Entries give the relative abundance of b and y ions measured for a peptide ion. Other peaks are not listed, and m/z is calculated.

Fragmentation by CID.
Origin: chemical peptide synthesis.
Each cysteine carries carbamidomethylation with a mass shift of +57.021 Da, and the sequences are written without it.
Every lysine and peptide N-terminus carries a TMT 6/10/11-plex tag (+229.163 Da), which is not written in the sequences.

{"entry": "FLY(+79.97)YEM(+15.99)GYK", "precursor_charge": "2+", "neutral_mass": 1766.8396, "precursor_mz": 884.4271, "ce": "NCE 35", "moz": [376.276, 377.239, 490.323, 539.339, 596.361, 696.311, 733.352, 743.396, 872.439, 896.416, 1025.458, 1035.502, 1172.494, 1229.515, 1278.531, 1391.616, 1392.578], "intensity": [74, 80, 52, 34, 83, 2, 50, 43, 17, 19, 100, 44, 37, 17, 38, 48, 87], "annotation": ["y1", "b1", "b2", "y2", "y3", "y8²⁺", "b3", "y4", "y5", "b4", "b5", "y6", "b6", "b7", "y7", "y8", "b8"]}

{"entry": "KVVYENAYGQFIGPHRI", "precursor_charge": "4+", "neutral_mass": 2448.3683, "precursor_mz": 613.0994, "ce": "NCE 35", "moz": [261.661, 288.203, 290.172, 294.218, 343.752, 346.714, 393.286, 420.248, 425.262, 458.242, 474.818, 484.277, 501.256, 512.788, 522.315, 539.339, 555.611, 579.336, 587.428, 588.634, 594.320, 596.361, 621.656, 629.838, 631.879, 686.497, 692.420, 713.411, 721.398, 741.922, 751.381, 773.432, 785.565, 805.951, 832.913, 839.489, 879.485, 882.447, 936.027, 964.538, 967.547, 1024.569], "intensity": [5, 4, 7, 2, 2, 6, 4, 6, 4, 2, 4, 2, 2, 4, 27, 9, 3, 61, 39, 3, 6, 27, 1, 2, 70, 1, 31, 46, 12, 19, 2, 3, 5, 100, 2, 13, 52, 2, 6, 5, 2, 3], "annotation": ["y4²⁺", "y2", "y5²⁺", "b1²⁺", "b2²⁺", "y6²⁺", "b3²⁺", "y7²⁺", "y3", "y12³⁺", "b4²⁺", "y8²⁺", "y13³⁺", "y9²⁺", "y4", "b5²⁺", "y14³⁺", "y5", "b1", "y15³⁺", "y10²⁺", "b6²⁺", "y16³⁺", "y11²⁺", "b7²⁺", "b2", "y6", "b8²⁺", "b15³⁺", "b9²⁺", "y13²⁺", "b16³⁺", "b3", "b10²⁺", "y14²⁺", "y7", "b11²⁺", "y15²⁺", "b12²⁺", "b13²⁺", "y8", "y9"]}

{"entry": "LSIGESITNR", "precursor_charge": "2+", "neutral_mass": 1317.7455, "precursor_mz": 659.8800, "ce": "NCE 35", "moz": [289.162, 343.254, 360.188, 388.698, 390.210, 430.286, 445.241, 488.757, 503.294, 543.370, 590.326, 600.392, 719.368, 729.434, 776.390, 816.466, 889.474, 929.551, 976.506, 1030.598, 1144.641], "intensity": [4, 41, 1, 7, 5, 35, 3, 1, 8, 28, 94, 22, 8, 75, 48, 39, 25, 27, 100, 20, 26], "annotation": ["y2", "b1", "y6²⁺", "y7²⁺", "y3", "b2", "y8²⁺", "y9²⁺", "y4", "b3", "y5", "b4", "y6", "b5", "y7", "b6", "y8", "b7", "y9", "b8", "b9"]}

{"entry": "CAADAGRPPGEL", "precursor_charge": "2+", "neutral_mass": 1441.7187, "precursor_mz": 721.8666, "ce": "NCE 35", "moz": [390.201, 398.719, 415.219, 461.238, 466.234, 512.271, 532.275, 591.798, 647.302, 656.319, 668.373, 775.361, 796.431, 911.458, 931.462, 982.495, 1053.532], "intensity": [10, 3, 4, 7, 7, 42, 8, 3, 100, 22, 6, 2, 93, 7, 22, 10, 12], "annotation": ["b1", "y8²⁺", "y4", "b2", "b7²⁺", "y5", "b3", "b10²⁺", "b4", "b11²⁺", "y6", "b6", "y8", "y9", "b7", "y10", "y11"]}

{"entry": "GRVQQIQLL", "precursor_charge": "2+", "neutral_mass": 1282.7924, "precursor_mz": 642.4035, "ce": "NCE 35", "moz": [399.743, 456.285, 520.314, 576.856, 911.562, 1039.621], "intensity": [8, 8, 100, 65, 8, 8], "annotation": ["b5²⁺", "b6²⁺", "b7²⁺", "b8²⁺", "b6", "b7"]}

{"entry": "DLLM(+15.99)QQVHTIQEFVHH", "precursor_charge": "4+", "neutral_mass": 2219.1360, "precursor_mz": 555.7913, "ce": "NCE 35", "moz": [270.140, 293.136, 334.661, 345.197, 392.204, 398.690, 416.216, 455.233, 458.281, 458.902, 501.588, 505.756, 539.273, 571.365, 574.286, 588.295, 605.826, 623.820, 625.989, 656.350, 668.315, 687.849, 689.029, 712.892, 718.401, 751.879, 776.921, 796.374, 825.396, 841.443, 846.459, 909.458, 914.977, 964.511, 1010.505, 1073.586], "intensity": [6, 4, 1, 11, 24, 9, 2, 6, 47, 10, 10, 7, 100, 100, 15, 6, 8, 47, 4, 23, 45, 30, 35, 50, 25, 74, 29, 15, 41, 56, 3, 1, 7, 6, 2, 1], "annotation": ["y4²⁺", "y2", "y5²⁺", "b1", "y3", "y6²⁺", "y10³⁺", "y7²⁺", "b2", "y11³⁺", "y12³⁺", "y8²⁺", "y4", "b3", "y9²⁺", "y14³⁺", "b8²⁺", "y10²⁺", "y15³⁺", "b9²⁺", "y5", "y11²⁺", "b15³⁺", "b10²⁺", "b4", "y12²⁺", "b11²⁺", "y6", "y13²⁺", "b12²⁺", "b5", "y7", "b13²⁺", "b14²⁺", "y8", "b7"]}

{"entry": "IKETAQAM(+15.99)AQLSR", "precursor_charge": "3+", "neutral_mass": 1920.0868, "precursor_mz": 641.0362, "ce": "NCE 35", "moz": [415.281, 465.805, 501.323, 565.353, 600.871, 611.298, 773.937], "intensity": [100, 50, 100, 100, 100, 50, 50], "annotation": ["b3²⁺", "b4²⁺", "b5²⁺", "b6²⁺", "b7²⁺", "y11²⁺", "b10²⁺"]}

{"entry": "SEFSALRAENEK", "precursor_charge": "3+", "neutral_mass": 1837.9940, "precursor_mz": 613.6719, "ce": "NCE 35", "moz": [188.642, 253.163, 317.202, 376.276, 446.245, 488.275, 505.318, 510.787, 544.817, 546.306, 580.335, 593.313, 619.361, 623.851, 680.345, 697.385, 732.370, 748.404, 751.382, 761.907, 819.441, 864.466, 1020.568, 1091.605, 1220.647], "intensity": [3, 5, 10, 73, 46, 8, 34, 86, 5, 29, 17, 22, 47, 17, 25, 100, 42, 27, 73, 49, 61, 34, 3, 3, 3], "annotation": ["y1²⁺", "y2²⁺", "b1", "y1", "b2", "y6²⁺", "y2", "b7²⁺", "y7²⁺", "b8²⁺", "y8²⁺", "b3", "y3", "y9²⁺", "b4", "y10²⁺", "b11²⁺", "y4", "b5", "y11²⁺", "y5", "b6", "b7", "b8", "b9"]}

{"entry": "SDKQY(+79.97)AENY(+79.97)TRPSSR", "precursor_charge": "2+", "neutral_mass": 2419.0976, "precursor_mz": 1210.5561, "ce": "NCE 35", "moz": [432.229, 446.236, 602.337, 630.772, 703.385, 752.287, 789.487, 859.367, 909.891, 917.546, 946.414, 987.942, 994.945, 1036.468, 1052.459, 1060.457, 1123.500, 1189.500, 1231.612, 1260.537, 1360.655, 1474.698, 1503.567, 1631.625, 1974.876, 1988.883], "intensity": [55, 11, 4, 2, 5, 2, 7, 4, 1, 10, 100, 9, 94, 3, 24, 19, 25, 10, 2, 9, 16, 6, 5, 1, 7, 24], "annotation": ["b2", "y4", "y5", "y10²⁺", "y6", "y11²⁺", "b3", "b9²⁺", "b10²⁺", "b4", "y7", "b11²⁺", "y13²⁺", "b12²⁺", "y14²⁺", "y8", "b14²⁺", "y9", "b6", "y10", "b7", "b8", "y11", "y12", "b11", "y13"]}

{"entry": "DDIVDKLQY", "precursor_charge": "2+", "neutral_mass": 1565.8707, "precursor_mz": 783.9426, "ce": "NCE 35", "moz": [345.197, 423.224, 460.224, 573.308, 629.376, 672.377, 693.406, 787.404, 895.509, 994.577, 1107.661, 1144.661, 1222.688, 1257.745], "intensity": [15, 2, 57, 25, 39, 17, 100, 28, 14, 14, 31, 2, 11, 3], "annotation": ["b1", "y3", "b2", "b3", "b7²⁺", "b4", "b8²⁺", "b5", "y5", "y6", "y7", "b6", "y8", "b7"]}

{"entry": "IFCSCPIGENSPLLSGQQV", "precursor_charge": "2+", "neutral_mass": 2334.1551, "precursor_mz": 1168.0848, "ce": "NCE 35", "moz": [343.254, 431.225, 490.323, 518.257, 631.341, 650.353, 737.385, 744.425, 841.478, 897.416, 928.510, 1042.553, 1107.553, 1228.617, 1293.617, 1407.660, 1438.754, 1494.692, 1598.784, 1685.816, 1704.829, 1817.913, 1845.847, 1904.945, 1961.966, 1992.915], "intensity": [1, 4, 5, 16, 15, 4, 6, 1, 48, 43, 20, 16, 100, 63, 28, 26, 25, 49, 2, 1, 19, 35, 3, 14, 2, 3], "annotation": ["b1", "y4", "b2", "y5", "y6", "b3", "b4", "y7", "y8", "b5", "y9", "y10", "b7", "y12", "b9", "b10", "y14", "b11", "y15", "y16", "b13", "b14", "y17", "b15", "b16", "y18"]}

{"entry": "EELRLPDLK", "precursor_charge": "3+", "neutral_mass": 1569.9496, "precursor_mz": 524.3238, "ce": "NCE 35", "moz": [351.223, 359.213, 376.276, 379.224, 407.765, 435.766, 488.255, 489.360, 542.358, 601.339, 604.387, 701.440, 814.524], "intensity": [6, 4, 7, 15, 1, 3, 26, 46, 100, 3, 4, 13, 3], "annotation": ["y4²⁺", "b1", "y1", "b4²⁺", "y5²⁺", "b5²⁺", "b2", "y2", "y7²⁺", "b3", "y3", "y4", "y5"]}

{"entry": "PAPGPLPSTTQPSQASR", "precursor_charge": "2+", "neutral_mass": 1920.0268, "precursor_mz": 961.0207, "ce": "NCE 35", "moz": [333.188, 398.260, 461.247, 495.313, 552.334, 580.289, 645.331, 649.387, 762.471, 773.390, 874.438, 946.556, 975.485, 1047.604, 1062.517, 1148.651, 1159.570, 1272.654, 1276.710, 1369.707, 1426.729, 1460.795, 1523.781, 1588.853, 1594.818, 1659.890, 1746.922], "intensity": [1, 45, 1, 2, 9, 2, 20, 2, 41, 5, 6, 4, 4, 3, 3, 5, 53, 2, 25, 17, 9, 2, 100, 2, 7, 1, 5], "annotation": ["y3", "b2", "y4", "b3", "b4", "y11²⁺", "y6", "b5", "b6", "y7", "y8", "b8", "y9", "b9", "y10", "b10", "y11", "y12", "b11", "y13", "y14", "b13", "y15", "b14", "y16", "b15", "b16"]}